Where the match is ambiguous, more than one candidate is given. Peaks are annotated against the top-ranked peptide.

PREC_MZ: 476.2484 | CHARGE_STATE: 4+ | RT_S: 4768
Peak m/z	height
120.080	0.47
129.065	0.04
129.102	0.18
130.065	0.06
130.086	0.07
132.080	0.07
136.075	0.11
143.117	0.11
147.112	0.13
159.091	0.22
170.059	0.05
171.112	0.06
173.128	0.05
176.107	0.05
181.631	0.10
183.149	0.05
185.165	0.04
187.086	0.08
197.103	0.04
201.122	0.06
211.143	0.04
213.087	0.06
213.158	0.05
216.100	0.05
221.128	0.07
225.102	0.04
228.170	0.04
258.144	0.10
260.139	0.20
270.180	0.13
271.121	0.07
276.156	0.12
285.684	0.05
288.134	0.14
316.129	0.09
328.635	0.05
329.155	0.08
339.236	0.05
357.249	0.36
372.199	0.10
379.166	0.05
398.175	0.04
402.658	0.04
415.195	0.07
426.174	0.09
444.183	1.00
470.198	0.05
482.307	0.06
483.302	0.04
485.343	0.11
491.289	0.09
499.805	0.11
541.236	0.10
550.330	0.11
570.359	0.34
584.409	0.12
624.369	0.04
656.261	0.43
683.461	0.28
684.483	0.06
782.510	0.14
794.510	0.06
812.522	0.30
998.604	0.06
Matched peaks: immonium F at 120.080, y1-H2O at 129.102, y1-NH3 at 130.086, y1 at 147.112, immonium W at 159.091, int. PL-CO at 183.149, b2-NH3 at 197.103, int. PL at 211.143, int. DP at 213.087, int. VK at 228.170, int. TW-CO at 260.139, b5++ at 271.121, int. TW at 288.134, int. WE at 316.129, b6++ at 328.635, b3 at 329.155, y3-H2O at 339.236, y3 at 357.249, int. WEV at 415.195, b4-H2O at 426.174, b4 at 444.183, y4 at 485.343, y8-NH3++ at 491.289, y8++ at 499.805, b5 at 541.236, y9++ at 550.330, y5 at 584.409, b6 at 656.261, y7-H2O at 794.510, y7 at 812.522, y8 at 998.604
Assignment: GRDDPDFTWEVVKPLK (99%)
Modifications: none; Chemical formula: C87H132N22O26; Monoisotopic mass: 1900.9683 Da; Matched intensity: 65%; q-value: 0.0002; Order taken from the database: G1-D3, E10-V11, P14-L15

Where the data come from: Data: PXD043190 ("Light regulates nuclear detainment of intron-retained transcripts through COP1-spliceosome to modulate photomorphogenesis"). The sample comes from Arabidopsis thaliana. Recorded for this sample: genotype: DCS2 overexpression (YFP tag); treatment: immunoprecipitation bait DCS2 (YFP tag). The protein sample was treated with trypsin for digestion. The peptide ions were fragmented by HCD; the mass spectrometer was Orbitrap Fusion.